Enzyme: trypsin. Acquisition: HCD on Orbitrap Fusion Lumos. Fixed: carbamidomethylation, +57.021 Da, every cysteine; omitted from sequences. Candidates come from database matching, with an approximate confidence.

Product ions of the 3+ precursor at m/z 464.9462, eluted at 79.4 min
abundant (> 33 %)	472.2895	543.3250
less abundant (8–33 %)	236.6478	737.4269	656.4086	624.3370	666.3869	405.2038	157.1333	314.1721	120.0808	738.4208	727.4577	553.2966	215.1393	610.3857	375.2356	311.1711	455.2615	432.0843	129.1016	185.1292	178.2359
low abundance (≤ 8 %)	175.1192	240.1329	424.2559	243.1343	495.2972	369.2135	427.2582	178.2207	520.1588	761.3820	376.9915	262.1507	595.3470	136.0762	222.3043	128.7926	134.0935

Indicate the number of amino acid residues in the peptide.
It has 14 residues.

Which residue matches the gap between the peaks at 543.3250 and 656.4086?
Between the peaks lies a gap of 113.0836, matching leucine or isoleucine (L/I), for which the residue mass is 113.0841.

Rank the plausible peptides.
1. LEALPAAALAPLSR 0.99

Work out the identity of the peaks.
472.2895 y4, 543.3250 y5, 236.6478 y4(2+), 737.4269 b8, 656.4086 y6, 666.3869 b7, 157.1333 AL-CO internal, 314.1721 b3, 215.1393 a2, 375.2356 y3, 311.1711 PAAA internal, 455.2615 y4-NH3, 185.1292 AL internal, 175.1192 y1, 240.1329 PAA internal, 424.2559 PAAAL internal, 243.1343 b2, 495.2972 PAAALA internal, 369.2135 APLS internal, 427.2582 b4, 262.1507 y2, 595.3470 b6

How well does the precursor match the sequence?
The calculated m/z equals 464.9452; accordingly, the error equals +2.2 ppm.

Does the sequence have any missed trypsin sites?
None.

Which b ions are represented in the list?
b2, b3, b4, b6, b7 and b8.